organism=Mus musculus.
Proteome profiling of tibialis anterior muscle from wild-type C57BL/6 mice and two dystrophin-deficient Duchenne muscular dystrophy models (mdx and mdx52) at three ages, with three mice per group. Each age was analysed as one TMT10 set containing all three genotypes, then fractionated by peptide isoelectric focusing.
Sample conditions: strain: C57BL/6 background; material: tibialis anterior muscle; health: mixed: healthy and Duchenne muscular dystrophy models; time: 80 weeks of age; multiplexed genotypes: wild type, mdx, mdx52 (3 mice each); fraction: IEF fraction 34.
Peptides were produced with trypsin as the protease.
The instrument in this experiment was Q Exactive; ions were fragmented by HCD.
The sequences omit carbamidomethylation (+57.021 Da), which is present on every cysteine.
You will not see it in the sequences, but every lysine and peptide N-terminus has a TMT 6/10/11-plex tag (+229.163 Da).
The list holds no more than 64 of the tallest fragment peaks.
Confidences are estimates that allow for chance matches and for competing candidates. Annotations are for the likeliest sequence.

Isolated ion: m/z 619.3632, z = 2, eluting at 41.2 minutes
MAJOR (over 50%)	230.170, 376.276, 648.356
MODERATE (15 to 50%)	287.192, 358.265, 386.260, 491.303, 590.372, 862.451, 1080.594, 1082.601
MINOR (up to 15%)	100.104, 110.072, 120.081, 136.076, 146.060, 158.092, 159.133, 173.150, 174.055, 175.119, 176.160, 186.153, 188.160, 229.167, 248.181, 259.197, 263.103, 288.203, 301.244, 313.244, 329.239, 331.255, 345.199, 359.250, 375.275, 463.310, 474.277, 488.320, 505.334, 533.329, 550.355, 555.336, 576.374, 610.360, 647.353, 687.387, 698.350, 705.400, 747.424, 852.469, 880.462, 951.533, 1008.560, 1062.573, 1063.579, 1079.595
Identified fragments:
120.08 → F immonium
230.17 → tag ion
259.20 → a1
263.10 → internal FD
287.19 → b1
358.27 → a2
359.25 → y1-NH3
376.28 → y1
386.26 → b2
474.28 → y2-NH3
491.30 → y2
505.33 → a3
533.33 → b3
590.37 → y3
610.36 → p-H2O^2
648.36 → b4
687.39 → y4-H2O
705.40 → y4
747.42 → b5
852.47 → y5
862.45 → b6
951.53 → y6
Assignment: GVFDVDK
Probability: 0.99
Theoretical neutral mass: 1236.7120 Da; Protein's organism: Mus musculus; Measured neutral mass: 1236.712 Da